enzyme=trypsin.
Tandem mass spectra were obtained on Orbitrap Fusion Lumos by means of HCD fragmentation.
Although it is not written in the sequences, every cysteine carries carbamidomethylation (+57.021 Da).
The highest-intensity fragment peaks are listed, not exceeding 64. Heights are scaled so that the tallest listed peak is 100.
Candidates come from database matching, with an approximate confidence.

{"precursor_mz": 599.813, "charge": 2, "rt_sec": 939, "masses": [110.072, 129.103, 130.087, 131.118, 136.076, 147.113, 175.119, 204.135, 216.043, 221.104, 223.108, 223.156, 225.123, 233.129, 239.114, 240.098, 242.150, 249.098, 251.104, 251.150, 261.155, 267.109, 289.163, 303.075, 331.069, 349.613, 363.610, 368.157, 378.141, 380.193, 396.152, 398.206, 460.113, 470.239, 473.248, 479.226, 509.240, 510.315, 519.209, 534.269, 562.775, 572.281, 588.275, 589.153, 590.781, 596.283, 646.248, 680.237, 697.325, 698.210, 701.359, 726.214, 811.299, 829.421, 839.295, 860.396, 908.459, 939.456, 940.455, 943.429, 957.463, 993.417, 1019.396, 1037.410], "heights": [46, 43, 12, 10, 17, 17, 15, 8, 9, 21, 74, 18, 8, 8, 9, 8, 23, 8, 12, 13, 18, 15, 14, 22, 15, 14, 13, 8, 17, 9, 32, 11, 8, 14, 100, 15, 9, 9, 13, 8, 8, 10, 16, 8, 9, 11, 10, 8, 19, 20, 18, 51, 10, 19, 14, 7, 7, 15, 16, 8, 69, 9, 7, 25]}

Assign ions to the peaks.
y1 +R (175.119); y2 +N (289.163); y4 +PS (473.248); y5 +D (588.275); y6 +L (701.359); y7 +Q (829.421); b2 +IQ (242.150); y8-NH3 (940.455); y8-H2O++ (470.239); y9-H2O++ (534.269); b2-NH3 (225.123)

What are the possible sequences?
IQQQLDPSNR (0.99)

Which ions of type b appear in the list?
b2.

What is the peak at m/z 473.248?
It is y4 at m/z 473.248: the last 4 residues (PSNR), charge 1+.